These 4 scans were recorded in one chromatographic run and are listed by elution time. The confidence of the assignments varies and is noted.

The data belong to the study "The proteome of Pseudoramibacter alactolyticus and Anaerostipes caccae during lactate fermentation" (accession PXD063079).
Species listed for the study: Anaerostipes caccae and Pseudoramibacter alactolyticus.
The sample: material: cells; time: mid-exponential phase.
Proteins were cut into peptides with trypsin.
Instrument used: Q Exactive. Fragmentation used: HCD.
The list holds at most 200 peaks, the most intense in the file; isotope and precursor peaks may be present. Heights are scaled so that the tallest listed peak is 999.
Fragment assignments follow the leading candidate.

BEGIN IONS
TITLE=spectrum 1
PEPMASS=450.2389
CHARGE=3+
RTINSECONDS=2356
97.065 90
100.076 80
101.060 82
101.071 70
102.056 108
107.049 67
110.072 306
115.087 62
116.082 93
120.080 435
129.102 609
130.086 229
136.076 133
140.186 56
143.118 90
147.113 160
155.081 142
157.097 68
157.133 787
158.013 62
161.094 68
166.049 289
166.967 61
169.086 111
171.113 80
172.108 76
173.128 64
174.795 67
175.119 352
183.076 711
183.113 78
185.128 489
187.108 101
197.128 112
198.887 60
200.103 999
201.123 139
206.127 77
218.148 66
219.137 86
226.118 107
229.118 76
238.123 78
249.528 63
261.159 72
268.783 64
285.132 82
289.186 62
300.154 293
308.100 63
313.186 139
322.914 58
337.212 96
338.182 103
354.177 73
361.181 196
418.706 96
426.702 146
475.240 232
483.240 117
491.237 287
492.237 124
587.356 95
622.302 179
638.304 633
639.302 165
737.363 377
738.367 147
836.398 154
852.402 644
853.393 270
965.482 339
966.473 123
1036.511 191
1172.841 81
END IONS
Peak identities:
m/z 101.071: imm Q
m/z 110.072: imm H
m/z 120.080: imm F
m/z 136.076: imm Y
m/z 157.133: LA-28 internal
m/z 172.108: a2
m/z 175.119: y1
m/z 183.076: b2-17
m/z 185.128: LA internal
m/z 200.103: b2
m/z 201.123: LD-28 internal
m/z 229.118: LD internal
m/z 300.154: ALD internal
m/z 313.186: b3
m/z 338.182: y2
m/z 426.702: y6^2
m/z 483.240: y7^2
m/z 491.237: y3
m/z 492.237: y3 13C
m/z 638.304: y4
m/z 639.302: y4 13C
m/z 737.363: y5
m/z 738.367: y5 13C
m/z 852.402: y6
m/z 965.482: y7
m/z 1036.511: y8
Best match: AQLALDVFH(ox)YR
Chance of being right: 65%
Competing matches: something else 35%
Measured neutral mass: 1347.695 Da

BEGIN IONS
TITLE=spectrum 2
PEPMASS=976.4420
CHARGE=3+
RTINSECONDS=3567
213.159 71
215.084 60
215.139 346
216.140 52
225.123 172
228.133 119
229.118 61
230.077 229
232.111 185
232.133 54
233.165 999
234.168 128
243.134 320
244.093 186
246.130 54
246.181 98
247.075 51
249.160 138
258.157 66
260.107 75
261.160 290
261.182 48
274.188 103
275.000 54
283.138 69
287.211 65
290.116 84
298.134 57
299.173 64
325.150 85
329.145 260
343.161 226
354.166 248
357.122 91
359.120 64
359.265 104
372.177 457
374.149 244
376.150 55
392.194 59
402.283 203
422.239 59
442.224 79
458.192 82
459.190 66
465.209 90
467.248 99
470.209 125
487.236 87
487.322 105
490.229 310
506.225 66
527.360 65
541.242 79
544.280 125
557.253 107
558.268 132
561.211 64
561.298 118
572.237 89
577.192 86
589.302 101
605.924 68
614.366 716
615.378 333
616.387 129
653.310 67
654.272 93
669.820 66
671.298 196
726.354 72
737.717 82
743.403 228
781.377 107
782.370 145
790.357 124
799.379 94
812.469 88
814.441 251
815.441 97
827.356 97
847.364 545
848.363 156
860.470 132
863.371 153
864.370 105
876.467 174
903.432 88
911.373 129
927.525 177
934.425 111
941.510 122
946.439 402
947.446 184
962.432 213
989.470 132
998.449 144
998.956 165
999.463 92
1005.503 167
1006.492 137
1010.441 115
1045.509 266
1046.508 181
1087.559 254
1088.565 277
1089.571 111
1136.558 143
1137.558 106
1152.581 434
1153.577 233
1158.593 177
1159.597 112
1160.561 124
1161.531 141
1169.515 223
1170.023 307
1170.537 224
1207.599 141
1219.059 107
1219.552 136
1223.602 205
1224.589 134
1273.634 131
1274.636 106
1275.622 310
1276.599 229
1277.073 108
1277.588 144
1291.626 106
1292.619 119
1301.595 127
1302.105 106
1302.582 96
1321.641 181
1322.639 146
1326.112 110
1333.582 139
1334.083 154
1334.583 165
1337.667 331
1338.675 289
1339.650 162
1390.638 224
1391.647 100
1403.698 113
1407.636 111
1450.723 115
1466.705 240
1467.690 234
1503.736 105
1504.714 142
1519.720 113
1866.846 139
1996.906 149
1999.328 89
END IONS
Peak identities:
m/z 233.165: a2
m/z 234.168: a2 13C
m/z 261.160: b2
m/z 274.188: y2
m/z 299.173: y5-17^2
m/z 329.145: NDV internal
m/z 343.161: IND internal
m/z 402.283: y3
m/z 458.192: NDVE internal
m/z 490.229: b4
m/z 544.280: y9^2
m/z 589.302: b5
m/z 614.366: y5
m/z 743.403: y6
m/z 814.441: y7
m/z 815.441: y7 13C
m/z 927.525: y8
m/z 998.449: y17^2
m/z 998.956: y17^2 13C
m/z 999.463: y17^2 13C2
m/z 1087.559: y9
m/z 1088.565: y9 13C
m/z 1089.571: y9 13C2
m/z 1169.515: y20^2
m/z 1170.023: y20^2 13C
m/z 1219.059: y21^2
m/z 1219.552: y21^2 13C
m/z 1275.622: y11
m/z 1301.595: y23-64^2
m/z 1302.105: y23-64^2 13C
m/z 1333.582: y23^2
m/z 1334.083: y23^2 13C
m/z 1334.583: y23^2 13C2
m/z 1390.638: y12
m/z 1391.647: y12 13C
m/z 1503.736: y13
m/z 1866.846: y16
Best match: FINDVENVESEM(ox)LDGMC(cam)LAEPDKVR picked at isotope +1
Chance of being right: 75%
Competing matches: FINDVEN(deam)VESEM(ox)LDGMC(cam)LAEPDKVR 10%
The extra dalton could be deamidation or an isotope peak.
Protein: phosphoenolpyruvate--glycerone phosphotransferase (dhaK, E6MJW8)
Protein positions: 4-28
Protein's organism: Pseudoramibacter alactolyticus
Measured neutral mass: 2926.304 Da (M+1 peak)

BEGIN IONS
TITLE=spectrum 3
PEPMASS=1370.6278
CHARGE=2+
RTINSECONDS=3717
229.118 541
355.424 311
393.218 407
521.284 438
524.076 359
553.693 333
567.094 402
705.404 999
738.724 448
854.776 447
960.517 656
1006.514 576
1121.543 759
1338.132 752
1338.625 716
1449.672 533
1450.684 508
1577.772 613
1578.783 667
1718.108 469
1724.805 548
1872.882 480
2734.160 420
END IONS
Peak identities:
m/z 229.118: b2
m/z 393.218: y3
m/z 521.284: y4
m/z 705.404: y6
m/z 1006.514: y8
m/z 1121.543: y9
m/z 1338.132: p-64^2
m/z 1338.625: p-64^2 13C
m/z 1449.672: y12
m/z 1450.684: y12 13C
m/z 1577.772: y13
m/z 1578.783: y13 13C
Best match: VEVM(ox)DYDFFKDNVDWDAIQAFR picked at isotope +1
Chance of being right: 90%
Molecular formula: C125H175N29O39S
Backbone bonds with an ion: 8 of 21
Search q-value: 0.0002
Protein: Pyruvate:ferredoxin oxidoreductase (nifJ, E6MEU9)
Protein positions: 188-209
Protein's organism: Pseudoramibacter alactolyticus
Measured neutral mass: 2739.241 Da (M+1 peak)

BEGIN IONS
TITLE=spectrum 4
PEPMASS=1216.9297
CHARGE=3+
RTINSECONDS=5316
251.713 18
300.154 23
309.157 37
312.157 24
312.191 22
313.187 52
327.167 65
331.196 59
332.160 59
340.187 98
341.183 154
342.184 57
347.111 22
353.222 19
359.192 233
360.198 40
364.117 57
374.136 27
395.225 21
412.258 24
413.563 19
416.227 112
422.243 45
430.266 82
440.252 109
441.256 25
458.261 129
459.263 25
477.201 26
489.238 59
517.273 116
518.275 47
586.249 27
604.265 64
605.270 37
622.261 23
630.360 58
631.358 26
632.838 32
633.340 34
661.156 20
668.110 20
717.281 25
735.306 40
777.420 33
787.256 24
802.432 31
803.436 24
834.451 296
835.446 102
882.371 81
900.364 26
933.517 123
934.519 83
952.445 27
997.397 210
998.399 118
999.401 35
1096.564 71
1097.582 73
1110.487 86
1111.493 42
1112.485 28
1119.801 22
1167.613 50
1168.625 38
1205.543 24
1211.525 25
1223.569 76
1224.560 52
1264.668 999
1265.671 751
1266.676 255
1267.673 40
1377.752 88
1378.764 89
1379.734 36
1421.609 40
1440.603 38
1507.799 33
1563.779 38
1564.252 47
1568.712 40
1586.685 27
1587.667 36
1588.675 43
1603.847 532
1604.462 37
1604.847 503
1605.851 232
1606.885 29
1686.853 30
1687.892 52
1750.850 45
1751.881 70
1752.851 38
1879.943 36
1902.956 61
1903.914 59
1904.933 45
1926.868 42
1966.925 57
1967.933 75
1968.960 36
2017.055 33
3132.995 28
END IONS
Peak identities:
m/z 331.196: a4
m/z 332.160: PAY internal
m/z 340.187: PEL internal
m/z 341.183: b4-18
m/z 342.184: b4-18 13C
m/z 359.192: b4
m/z 360.198: b4 13C
m/z 364.117: SEM(ox) internal
m/z 374.136: EM(ox)P internal
m/z 416.227: y4
m/z 430.266: a5
m/z 440.252: b5-18
m/z 441.256: b5-18 13C
m/z 458.261: b5
m/z 459.263: b5 13C
m/z 477.201: LSEM(ox) internal
m/z 489.238: PLYD internal
m/z 517.273: y5
m/z 518.275: y5 13C
m/z 604.265: PLYDD internal
m/z 605.270: PLYDD internal 13C
m/z 630.360: y6
m/z 631.358: y6 13C
m/z 632.838: y12^2
m/z 633.340: y12^2 13C
m/z 735.306: PLYDDM internal
m/z 777.420: y7
m/z 802.432: y15^2
m/z 834.451: y8
m/z 933.517: y9
m/z 934.519: y9 13C
m/z 1096.564: y10
m/z 1167.613: y11
m/z 1168.625: y11 13C
m/z 1264.668: y12
m/z 1265.671: y12 13C
m/z 1266.676: y12 13C2
m/z 1267.673: y12 13C3
m/z 1377.752: y13
m/z 1378.764: y13 13C
m/z 1603.847: y15
m/z 1604.847: y15 13C
m/z 1605.851: y15 13C2
m/z 1750.850: y16
m/z 1751.881: y31^2
m/z 1879.943: y17
m/z 1902.956: y18-64
m/z 1966.925: y18
m/z 1967.933: y18 13C
Best match: GSTIVPLYDDMFDILSEM(ox)PELPAYVGFITGPSR picked at isotope +2
Chance of being right: 80%
Competing matches: GSTIVPLYDDM(ox)FDILSEMPELPAYVGFITGPSR picked at isotope +2 15%
The fragments leave the site open.
Protein: LUD domain-containing protein (HMP0721_2472, E6MKD6)
Protein positions: 123-155
Protein's organism: Pseudoramibacter alactolyticus
Measured neutral mass: 3647.767 Da (M+2 peak)